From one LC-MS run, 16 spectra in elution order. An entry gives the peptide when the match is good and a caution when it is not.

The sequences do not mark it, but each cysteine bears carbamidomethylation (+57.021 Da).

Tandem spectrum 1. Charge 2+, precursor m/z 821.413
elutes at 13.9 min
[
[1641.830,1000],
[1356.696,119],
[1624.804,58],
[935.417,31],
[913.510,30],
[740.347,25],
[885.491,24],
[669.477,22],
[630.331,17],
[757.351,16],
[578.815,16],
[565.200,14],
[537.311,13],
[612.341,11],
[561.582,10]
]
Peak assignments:
* 630.33 = y7
* 885.49 = y10 +AAL
* 578.82 = y12++ +RD
* 1356.70 = y14 +AE
* 757.35 = b7
* 1641.83 = parent
Possible identities:
#1 VADAERDAALGNGGLGR: probable

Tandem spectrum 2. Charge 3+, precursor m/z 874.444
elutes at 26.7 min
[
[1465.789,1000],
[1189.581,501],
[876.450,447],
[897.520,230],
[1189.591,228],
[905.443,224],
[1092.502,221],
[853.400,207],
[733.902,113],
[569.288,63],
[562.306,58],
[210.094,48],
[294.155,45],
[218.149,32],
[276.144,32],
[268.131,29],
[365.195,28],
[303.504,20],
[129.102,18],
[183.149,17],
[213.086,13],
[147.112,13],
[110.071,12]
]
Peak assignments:
* 147.11 = y1 +K
* 218.15 = y2 +A
* 897.52 = y10
* 1465.79 = y15
* 294.16 = b3 +GVH
* 365.20 = b4 +A
* 276.14 = b3-H2O
* 1189.58 = b13-CH4SO
* 129.10 = a2
* 569.29 = internal-PIKDD
* 110.07 = immonium H
Possible identities:
#1 GVHAM(ox)GGM(ox)AAQIPIKDDPAANAAALAK: uncertain

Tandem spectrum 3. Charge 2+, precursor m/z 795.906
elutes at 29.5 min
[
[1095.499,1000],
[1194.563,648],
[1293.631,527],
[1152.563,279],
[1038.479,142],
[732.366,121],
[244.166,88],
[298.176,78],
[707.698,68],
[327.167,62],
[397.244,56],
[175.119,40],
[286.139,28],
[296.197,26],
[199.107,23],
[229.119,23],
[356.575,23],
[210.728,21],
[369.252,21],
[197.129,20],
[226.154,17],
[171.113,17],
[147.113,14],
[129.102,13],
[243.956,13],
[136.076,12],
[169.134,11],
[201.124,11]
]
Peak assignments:
* 175.12 = y1 +R
* 1038.48 = y9
* 1095.50 = y10 +G
* 1194.56 = y11 +V
* 1293.63 = y12 +V
* 199.11 = b2 +TP
* 298.18 = b3 +V
* 397.24 = b4 +V
* 171.11 = a2
* 369.25 = a4
* 169.13 = internal-PV-CO
* 197.13 = internal-PV
* 296.20 = internal-PVV
Possible identities:
#1 TPVVVGNCTGFAVNR: probable

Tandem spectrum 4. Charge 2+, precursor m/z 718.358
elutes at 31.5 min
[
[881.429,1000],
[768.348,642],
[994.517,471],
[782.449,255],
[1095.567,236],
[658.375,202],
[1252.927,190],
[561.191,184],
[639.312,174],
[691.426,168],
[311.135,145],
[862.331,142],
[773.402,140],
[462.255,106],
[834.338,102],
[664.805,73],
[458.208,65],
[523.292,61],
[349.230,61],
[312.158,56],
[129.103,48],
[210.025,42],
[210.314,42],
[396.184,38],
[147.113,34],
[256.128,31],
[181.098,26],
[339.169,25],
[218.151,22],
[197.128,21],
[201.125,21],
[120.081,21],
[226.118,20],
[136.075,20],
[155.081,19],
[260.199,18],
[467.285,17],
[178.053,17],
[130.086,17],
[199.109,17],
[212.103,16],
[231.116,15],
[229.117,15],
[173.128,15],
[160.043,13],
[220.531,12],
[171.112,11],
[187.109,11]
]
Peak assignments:
* 639.31 = y5
* 768.35 = y6 +E
* 881.43 = y7 +I
* 994.52 = y8 +L
* 1095.57 = y9 +T
* 155.08 = internal-GP
* 171.11 = internal-PT-CO
* 181.10 = internal-PT-H2O
* 199.11 = internal-PT
* 256.13 = internal-GPT
* 136.08 = immonium Y
Possible identities:
#1 GEGPTLIEAETYR: probable

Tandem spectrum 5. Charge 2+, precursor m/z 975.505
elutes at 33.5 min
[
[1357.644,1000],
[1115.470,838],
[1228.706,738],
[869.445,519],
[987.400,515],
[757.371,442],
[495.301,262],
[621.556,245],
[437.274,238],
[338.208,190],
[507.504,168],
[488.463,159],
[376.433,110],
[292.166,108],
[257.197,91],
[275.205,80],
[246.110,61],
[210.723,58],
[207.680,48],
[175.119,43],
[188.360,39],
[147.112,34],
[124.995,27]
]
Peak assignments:
* 147.11 = y1 +K
* 275.21 = y2 +K
* 495.30 = y4 +GY
* 869.45 = y8
* 1357.64 = y12
* 757.37 = y14++ +GV
* 338.21 = b3 +(pyro)-QLI
* 437.27 = b4 +V
* 257.20 = y2-H2O
* 292.17 = internal-YK
Possible identities:
#1 (pyro)-QLIVGVNKMDSDTAGYKK: probable

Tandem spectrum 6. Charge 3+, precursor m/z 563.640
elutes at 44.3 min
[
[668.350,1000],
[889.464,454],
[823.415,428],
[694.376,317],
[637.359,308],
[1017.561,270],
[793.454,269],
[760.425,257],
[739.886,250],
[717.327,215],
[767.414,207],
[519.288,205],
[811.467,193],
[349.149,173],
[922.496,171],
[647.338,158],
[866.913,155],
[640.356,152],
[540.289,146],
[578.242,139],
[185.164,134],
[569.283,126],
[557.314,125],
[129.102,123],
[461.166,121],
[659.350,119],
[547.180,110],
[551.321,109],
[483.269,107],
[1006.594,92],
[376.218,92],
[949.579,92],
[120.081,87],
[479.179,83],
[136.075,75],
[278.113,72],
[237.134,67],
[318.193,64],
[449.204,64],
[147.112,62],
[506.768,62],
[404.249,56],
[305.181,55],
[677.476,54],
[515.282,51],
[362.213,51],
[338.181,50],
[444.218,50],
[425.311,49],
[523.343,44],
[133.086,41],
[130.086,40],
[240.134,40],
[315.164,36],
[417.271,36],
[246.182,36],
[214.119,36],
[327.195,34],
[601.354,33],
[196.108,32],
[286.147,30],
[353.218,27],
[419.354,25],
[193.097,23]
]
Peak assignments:
* 147.11 = y1 +K
* 246.18 = y2 +V
* 637.36 = y5 +YEV
* 694.38 = y6 +G
* 823.42 = y7 +E
* 922.50 = y8 +V
* 237.13 = b2 +HV
* 483.27 = b4 +VF
* 540.29 = b5 +G
* 668.35 = b6 +Q
* 767.41 = b7 +V
* 129.10 = y1-H2O
* 130.09 = y1-NH3
* 318.19 = b3-H2O
* 640.36 = a6
* 449.20 = internal-VEGY
* 479.18 = internal-EGYE
* 120.08 = immonium F
* 136.08 = immonium Y
Possible identities:
#1 HVVFGQVVEGYEVVK: secure

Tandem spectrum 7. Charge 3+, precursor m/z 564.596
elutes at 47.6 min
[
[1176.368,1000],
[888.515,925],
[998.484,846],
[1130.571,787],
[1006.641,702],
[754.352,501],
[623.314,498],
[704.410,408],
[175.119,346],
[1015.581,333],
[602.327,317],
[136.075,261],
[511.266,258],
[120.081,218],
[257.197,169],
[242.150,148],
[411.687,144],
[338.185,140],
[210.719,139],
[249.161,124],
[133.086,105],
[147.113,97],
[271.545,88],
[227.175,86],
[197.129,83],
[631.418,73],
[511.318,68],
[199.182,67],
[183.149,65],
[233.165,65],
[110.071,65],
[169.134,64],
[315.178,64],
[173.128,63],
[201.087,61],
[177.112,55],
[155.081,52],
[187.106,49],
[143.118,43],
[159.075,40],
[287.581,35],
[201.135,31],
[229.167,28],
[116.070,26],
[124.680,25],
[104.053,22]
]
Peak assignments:
* 175.12 = y1 +R
* 623.31 = y5
* 754.35 = y6 +M
* 998.48 = y8 +PF
* 159.08 = b2 +SA
* 104.05 = immonium M
* 120.08 = immonium F
* 136.08 = immonium Y
Possible identities:
#1 SAVTM(ox)TSPFMDAYVR: probable

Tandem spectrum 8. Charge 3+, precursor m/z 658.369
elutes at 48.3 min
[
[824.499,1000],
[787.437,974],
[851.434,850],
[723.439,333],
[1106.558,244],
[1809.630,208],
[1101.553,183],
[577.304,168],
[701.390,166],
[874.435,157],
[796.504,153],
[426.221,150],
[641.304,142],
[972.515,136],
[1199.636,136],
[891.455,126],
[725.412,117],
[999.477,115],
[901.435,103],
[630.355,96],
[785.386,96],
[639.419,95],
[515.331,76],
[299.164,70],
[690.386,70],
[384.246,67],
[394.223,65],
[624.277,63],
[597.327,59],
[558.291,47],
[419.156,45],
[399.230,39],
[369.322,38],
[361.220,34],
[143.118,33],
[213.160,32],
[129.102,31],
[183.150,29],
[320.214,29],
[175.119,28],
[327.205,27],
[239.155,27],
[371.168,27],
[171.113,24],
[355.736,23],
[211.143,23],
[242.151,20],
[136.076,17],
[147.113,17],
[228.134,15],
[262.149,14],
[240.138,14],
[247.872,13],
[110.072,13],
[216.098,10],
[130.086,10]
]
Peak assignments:
* 147.11 = y1 +K
* 641.30 = y5
* 851.43 = y7 +PL
* 426.22 = y7++
* 639.42 = b7
* 320.21 = b7++
* 355.74 = b8++ +A
* 384.25 = b9++ +G
* 824.50 = b10 +G
* 129.10 = y1-H2O
* 130.09 = y1-NH3
* 577.30 = y5-CH4SO
* 624.28 = y5-NH3
* 690.39 = y6-CH4SO
* 787.44 = y7-CH4SO
* 394.22 = y7-CH4SO++
* 972.52 = y9-CH4SO
* 211.14 = b2-NH3
* 796.50 = a10
* 228.13 = internal-GGI
* 242.15 = internal-LGA
Possible identities:
#1 KVAVLGAAGGIGQPLSM(ox)LM(ox)K: probable

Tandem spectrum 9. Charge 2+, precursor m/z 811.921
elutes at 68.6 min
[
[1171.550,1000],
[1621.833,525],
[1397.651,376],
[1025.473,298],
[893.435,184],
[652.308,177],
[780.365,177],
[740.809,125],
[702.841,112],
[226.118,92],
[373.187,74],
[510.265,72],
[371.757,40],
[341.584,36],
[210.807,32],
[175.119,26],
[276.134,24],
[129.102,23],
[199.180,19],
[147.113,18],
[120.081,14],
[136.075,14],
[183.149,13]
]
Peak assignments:
* 175.12 = y1 +R
* 652.31 = y6
* 780.37 = y7 +Q
* 893.44 = y8 +I
* 1171.55 = y10 +FM
* 199.18 = a2
* 226.12 = internal-PQ
* 276.13 = internal-QF
* 373.19 = internal-PQF
* 120.08 = immonium F
Possible identities:
#1 IIPQFMIQGGDFTR: probable

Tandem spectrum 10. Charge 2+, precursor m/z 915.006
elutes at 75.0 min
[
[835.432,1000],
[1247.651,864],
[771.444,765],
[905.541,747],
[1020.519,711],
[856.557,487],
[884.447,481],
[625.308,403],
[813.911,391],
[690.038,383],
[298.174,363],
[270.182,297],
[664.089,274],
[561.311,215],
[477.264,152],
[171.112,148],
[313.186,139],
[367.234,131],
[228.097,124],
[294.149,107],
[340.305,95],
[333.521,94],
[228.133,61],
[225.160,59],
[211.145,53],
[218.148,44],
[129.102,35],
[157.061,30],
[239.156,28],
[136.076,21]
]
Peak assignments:
* 294.15 = y2 +M(ox)K
* 625.31 = y5 +SML
* 835.43 = y7 +PL
* 1020.52 = y9 +GQ
* 1247.65 = y12 +GGI
* 171.11 = b2 +VA
* 270.18 = b3 +V
* 129.10 = y1-H2O
* 561.31 = y5-CH4SO
* 771.44 = y7-CH4SO
* 211.15 = internal-PL
* 228.13 = internal-GGI
* 298.17 = internal-PLS
* 313.19 = internal-LGAA
Possible identities:
#1 VAVLGAAGGIGQPLSMLM(ox)K: favoured
#2 VAVLGAAGGIGQPLSM(ox)LMK: outside chance
The peaks do not settle the modification site.

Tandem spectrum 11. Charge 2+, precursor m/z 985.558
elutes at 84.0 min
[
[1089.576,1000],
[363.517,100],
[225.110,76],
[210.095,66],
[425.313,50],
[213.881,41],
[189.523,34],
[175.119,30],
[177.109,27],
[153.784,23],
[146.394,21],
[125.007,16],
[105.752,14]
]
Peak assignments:
* 175.12 = y1 +R
* 1089.58 = y9
* 425.31 = b4
Possible identities:
#1 VLVLGATNLPYNLDQAIR: uncertain

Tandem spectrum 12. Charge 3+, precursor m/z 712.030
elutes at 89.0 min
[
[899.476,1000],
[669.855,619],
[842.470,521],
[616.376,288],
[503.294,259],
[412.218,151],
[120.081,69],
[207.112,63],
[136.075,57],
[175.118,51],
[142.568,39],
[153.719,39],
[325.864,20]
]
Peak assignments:
* 175.12 = y1 +R
* 503.29 = y5
* 616.38 = y6 +I
* 842.47 = y8 +PE
* 669.86 = y14++
* 207.11 = a2
* 120.08 = immonium F
Possible identities:
#1 SFEATLFPGDGIGPEIAASVR: probable

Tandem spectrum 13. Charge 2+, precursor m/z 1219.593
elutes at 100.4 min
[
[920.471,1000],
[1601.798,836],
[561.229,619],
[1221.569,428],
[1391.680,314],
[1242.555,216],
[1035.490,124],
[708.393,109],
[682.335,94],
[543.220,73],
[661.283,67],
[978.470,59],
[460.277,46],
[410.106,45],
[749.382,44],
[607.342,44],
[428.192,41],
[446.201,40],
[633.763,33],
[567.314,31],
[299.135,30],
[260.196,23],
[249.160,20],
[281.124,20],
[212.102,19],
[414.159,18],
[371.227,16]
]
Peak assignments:
* 260.20 = y2 +LK
* 460.28 = y4 +AE
* 607.34 = y5 +F
* 708.39 = y6 +T
* 920.47 = y8 +PD
* 1035.49 = y9 +D
* 1221.57 = y11 +AD
* 1391.68 = y13 +GL
* 1601.80 = y15 +PL
* 371.23 = y3-H2O
* 249.16 = a2
* 212.10 = internal-PGG
* 299.14 = internal-PGGS
* 446.20 = internal-PGGSF
* 561.23 = internal-PGGSFD
* 567.31 = internal-PLGLAD
* 661.28 = internal-PDTFAE
Possible identities:
#1 LYPGGSFDPLGLADDPDTFAELK: probable

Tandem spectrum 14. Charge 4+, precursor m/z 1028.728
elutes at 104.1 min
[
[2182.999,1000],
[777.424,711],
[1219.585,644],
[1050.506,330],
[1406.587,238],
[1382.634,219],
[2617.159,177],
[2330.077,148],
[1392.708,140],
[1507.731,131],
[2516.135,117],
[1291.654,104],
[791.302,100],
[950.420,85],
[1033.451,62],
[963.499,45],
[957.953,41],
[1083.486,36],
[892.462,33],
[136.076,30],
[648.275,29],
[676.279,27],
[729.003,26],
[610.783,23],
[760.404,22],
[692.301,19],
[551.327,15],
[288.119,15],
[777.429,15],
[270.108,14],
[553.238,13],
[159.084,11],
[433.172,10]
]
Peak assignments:
* 551.33 = y4
* 777.42 = y6 +PE
* 892.46 = y7 +D
* 963.50 = y8 +A
* 1050.51 = y9 +S
* 1291.65 = y12 +AGL
* 1392.71 = y13 +T
* 1507.73 = y14 +D
* 2183.00 = y20
* 2330.08 = y21 +F
* 2516.14 = y23 +GE
* 2617.16 = y24 +T
* 950.42 = b9
* 1219.59 = b12 +TPA
* 1382.63 = b13 +Y
* 760.40 = y6-NH3
* 1083.49 = y20-NH3++
* 1033.45 = b10-H2O
* 270.11 = internal-PGD
* 288.12 = internal-TGE
* 433.17 = internal-PGDY
* 136.08 = immonium Y
Possible identities:
#1 FLGPFSEGDTPAYLTGEFPGDYGWDTAGLSADPETFKR: probable

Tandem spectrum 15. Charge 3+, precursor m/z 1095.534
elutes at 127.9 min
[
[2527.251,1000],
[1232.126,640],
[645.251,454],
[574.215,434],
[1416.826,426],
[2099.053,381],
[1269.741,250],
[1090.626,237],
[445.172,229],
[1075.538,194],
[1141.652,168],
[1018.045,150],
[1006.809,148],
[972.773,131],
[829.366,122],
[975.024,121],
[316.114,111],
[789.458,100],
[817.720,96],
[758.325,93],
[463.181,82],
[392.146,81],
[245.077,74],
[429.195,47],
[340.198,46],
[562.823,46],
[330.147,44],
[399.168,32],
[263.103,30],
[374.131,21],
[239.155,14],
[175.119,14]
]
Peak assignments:
* 175.12 = y1 +R
* 789.46 = y6
* 1090.63 = y9 +STL
* 2099.05 = y18
* 2527.25 = y22
* 330.15 = b3 +(pyro)-QAF
* 445.17 = b4 +D
* 574.22 = b5 +E
* 645.25 = b6 +A
* 758.33 = b7 +I
* 829.37 = b8 +A
* 1141.65 = y10-CH4SO
* 1269.74 = y11-CH4SO
* 245.08 = internal-DE
* 263.10 = internal-FD
* 316.11 = internal-DEA
* 374.13 = internal-FDE-H2O
* 392.15 = internal-FDE
* 429.20 = internal-DEAI
* 463.18 = internal-AFDE
Possible identities:
#1 (pyro)-QAFDEAIAELDSLGEESYKDSTLIM(ox)QLLR: probable

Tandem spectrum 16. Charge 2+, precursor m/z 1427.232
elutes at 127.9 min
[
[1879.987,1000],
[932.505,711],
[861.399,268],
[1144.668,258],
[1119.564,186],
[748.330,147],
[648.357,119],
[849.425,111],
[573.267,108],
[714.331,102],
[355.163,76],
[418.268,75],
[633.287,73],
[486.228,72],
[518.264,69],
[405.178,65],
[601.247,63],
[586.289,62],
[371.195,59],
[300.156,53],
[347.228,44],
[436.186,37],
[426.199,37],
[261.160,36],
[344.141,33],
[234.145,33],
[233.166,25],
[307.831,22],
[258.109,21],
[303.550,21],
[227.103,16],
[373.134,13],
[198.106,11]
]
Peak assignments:
* 234.15 = y2 +SK
* 347.23 = y3 +I
* 418.27 = y4 +A
* 648.36 = y6 +TE
* 932.51 = y9 +GNI
* 1144.67 = y11 +LV
* 1879.99 = y17
* 261.16 = b2 +IF
* 518.26 = b5 +AGE
* 861.40 = b8 +LDD
* 233.17 = a2
* 227.10 = internal-PE
* 258.11 = internal-EQ
* 300.16 = internal-GEL
* 355.16 = internal-PEQ
* 371.20 = internal-AGEL
* 405.18 = internal-FAGE
* 426.20 = internal-PEQA
* 573.27 = internal-PEQAF
Possible identities:
#1 IFAGELDDLPEQAFYLVGNITEAISK: probable

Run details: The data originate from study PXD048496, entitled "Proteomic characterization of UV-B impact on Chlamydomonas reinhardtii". The sample was sourced from Chlamydomonas reinhardtii. Sample conditions: material: cells, membrane-enriched pellet; treatment: UV-B; time: 16 h; medium: High Salt Medium. Enzyme: trypsin. Run on Q Exactive HF.